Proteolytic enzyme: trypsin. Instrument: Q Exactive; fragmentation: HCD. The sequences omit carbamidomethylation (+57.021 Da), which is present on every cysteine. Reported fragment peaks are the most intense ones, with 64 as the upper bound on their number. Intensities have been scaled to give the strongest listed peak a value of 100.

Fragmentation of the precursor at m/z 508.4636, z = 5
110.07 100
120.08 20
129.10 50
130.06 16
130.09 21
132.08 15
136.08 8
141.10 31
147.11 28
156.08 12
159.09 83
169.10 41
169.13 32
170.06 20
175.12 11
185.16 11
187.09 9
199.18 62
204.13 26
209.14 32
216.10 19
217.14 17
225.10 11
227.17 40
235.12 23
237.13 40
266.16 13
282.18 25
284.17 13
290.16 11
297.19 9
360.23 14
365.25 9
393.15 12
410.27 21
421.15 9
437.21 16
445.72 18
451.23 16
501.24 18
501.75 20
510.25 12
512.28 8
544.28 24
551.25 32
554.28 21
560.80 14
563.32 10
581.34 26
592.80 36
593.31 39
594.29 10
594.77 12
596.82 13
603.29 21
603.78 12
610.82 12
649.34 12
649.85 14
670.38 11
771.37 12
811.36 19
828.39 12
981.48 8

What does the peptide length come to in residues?
Number of residues: 22.

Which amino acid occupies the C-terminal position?
Lysine [K].

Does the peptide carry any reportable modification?
No.

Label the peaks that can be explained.
y1 +K at 147.11, y2 +H at 284.17, y5 +PSL at 581.34, y8++ +GDH at 445.72, y9++ +E at 510.25, y10++ +W at 603.29, b2 +HV at 237.13, b4 +AE at 437.21, b5 +N at 551.25, b7 +PY at 811.36, b10++ +KPA at 554.28, b11++ +I at 610.82, y1-H2O at 129.10, y1-NH3 at 130.09, y2-H2O at 266.16, y5-H2O at 563.32, y9-H2O++ at 501.24, y10-NH3++ at 594.77, b3-H2O at 290.16, a2 at 209.14, internal-PA-CO at 141.10, internal-PA at 169.10, internal-II-CO at 199.18, internal-II at 227.17, internal-HP at 235.12, internal-PAI at 282.18, internal-KPA at 297.19, internal-KPAI at 410.27, internal-PYKPAI at 670.38, immonium H at 110.07, immonium Y at 136.08, immonium W at 159.09, y9-H2O++ isotope at 501.75

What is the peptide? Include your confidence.
HVAENPYKPAIIWEGDHPSLHK
How sure: 99%
Other contenders: none

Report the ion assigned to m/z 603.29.
The annotation at m/z 603.29 is y10++, which stands for the last 10 residues (WEGDHPSLHK), charge 2+.